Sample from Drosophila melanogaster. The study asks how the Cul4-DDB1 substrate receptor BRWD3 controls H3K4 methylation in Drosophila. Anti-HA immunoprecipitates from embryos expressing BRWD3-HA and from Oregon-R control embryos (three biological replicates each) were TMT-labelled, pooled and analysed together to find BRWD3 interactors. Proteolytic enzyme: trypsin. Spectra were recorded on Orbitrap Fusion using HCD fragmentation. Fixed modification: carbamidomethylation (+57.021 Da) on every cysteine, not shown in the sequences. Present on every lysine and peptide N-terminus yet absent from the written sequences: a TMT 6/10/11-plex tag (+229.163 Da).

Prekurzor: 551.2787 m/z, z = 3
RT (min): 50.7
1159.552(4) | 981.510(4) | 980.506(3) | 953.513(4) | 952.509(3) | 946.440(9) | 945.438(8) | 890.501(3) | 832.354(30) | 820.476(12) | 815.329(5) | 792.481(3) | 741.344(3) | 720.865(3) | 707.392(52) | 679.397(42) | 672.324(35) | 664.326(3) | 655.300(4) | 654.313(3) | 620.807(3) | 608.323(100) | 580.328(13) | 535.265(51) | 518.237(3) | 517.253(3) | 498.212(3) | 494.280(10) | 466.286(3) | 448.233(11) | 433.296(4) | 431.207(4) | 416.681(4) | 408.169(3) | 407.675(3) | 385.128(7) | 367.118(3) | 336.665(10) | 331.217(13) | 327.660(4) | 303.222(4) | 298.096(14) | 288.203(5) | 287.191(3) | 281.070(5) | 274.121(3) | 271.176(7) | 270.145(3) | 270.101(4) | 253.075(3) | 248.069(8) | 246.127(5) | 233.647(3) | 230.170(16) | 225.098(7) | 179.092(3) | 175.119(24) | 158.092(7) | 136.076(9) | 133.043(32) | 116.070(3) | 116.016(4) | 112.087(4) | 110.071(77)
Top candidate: TYGGVLCHSCLR, 99%
Error: -1.8 ppm | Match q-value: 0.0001 | Measured neutral mass: 1650.814 Da | Order taken from the database: none
Peaks accounted for:
  608.323 b4
  110.071 immonium H
  707.392 b5
  535.265 y4
  679.397 a5
  672.324 y5
  133.043 immonium C(cam)
  832.354 y6
  175.119 y1
  230.170 tag ion
  298.096 internal-CH
  331.217 b1
  580.328 a4
  820.476 b6
  448.233 y3
  494.280 b2
  336.665 y5^2+
  136.076 immonium Y
  946.440 y7 isotope
  248.069 internal-SC
  945.438 y7
  158.092 y1-NH3
  385.128 internal-CHS
  225.098 internal-HS
  271.176 y2-NH3
  815.329 y6-NH3
  288.203 y2
  246.127 internal-LC-CO
  416.681 y6^2+
  303.222 a1
  270.101 internal-CH-CO
  953.513 a7 isotope
  655.300 y5-NH3
  431.207 y3-NH3
  112.087 immonium R-NH3
  327.660 y5-H2O^2+
  952.509 a7
  654.313 y5-H2O
  980.506 b7
  518.237 y4-NH3
  466.286 a2
  367.118 internal-CHS-H2O
  517.253 y4-H2O
  274.121 internal-LC
  792.481 a6
  498.212 internal-LCHS
  408.169 y6-NH3^2+
  407.675 y6-H2O^2+